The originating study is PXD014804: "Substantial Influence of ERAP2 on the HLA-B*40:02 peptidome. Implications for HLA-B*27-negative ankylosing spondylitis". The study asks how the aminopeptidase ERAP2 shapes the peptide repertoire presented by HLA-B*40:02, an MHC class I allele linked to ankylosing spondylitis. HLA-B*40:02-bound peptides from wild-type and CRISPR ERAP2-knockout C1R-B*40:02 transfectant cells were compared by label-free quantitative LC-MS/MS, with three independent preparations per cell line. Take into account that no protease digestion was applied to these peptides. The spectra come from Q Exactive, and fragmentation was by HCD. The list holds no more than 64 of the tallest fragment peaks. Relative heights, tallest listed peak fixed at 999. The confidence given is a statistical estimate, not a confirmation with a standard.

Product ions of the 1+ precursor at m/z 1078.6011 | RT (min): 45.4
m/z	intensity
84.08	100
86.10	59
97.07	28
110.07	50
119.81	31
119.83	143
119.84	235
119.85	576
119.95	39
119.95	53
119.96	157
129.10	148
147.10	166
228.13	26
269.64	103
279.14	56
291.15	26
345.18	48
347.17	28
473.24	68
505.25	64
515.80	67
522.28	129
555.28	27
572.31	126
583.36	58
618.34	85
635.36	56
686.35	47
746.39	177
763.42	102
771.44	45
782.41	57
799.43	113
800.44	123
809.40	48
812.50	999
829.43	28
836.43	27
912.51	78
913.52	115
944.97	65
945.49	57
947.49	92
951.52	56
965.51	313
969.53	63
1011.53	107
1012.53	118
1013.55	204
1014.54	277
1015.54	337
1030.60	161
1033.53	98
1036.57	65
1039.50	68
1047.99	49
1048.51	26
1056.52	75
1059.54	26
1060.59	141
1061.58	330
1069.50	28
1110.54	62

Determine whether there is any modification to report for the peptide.
No, there is none to report.

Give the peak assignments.
812.50: y7+
522.28: b4+
635.36: b5+
763.42: b6+
505.25: b4-NH3+
618.34: b5-NH3+
746.39: b6-NH3+
1060.59: precursor-H2O+
1061.58: precursor-NH3+
86.10: Imm-L/I
110.07: Imm-H

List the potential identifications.
HEVRIQPSL - secure, 99%

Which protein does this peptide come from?
F-box only protein 38 (FBXO38, Q6PIJ6), residues 323 to 331.

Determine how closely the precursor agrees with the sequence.
The error is +0.7 ppm, given a calculated m/z of 1078.6004.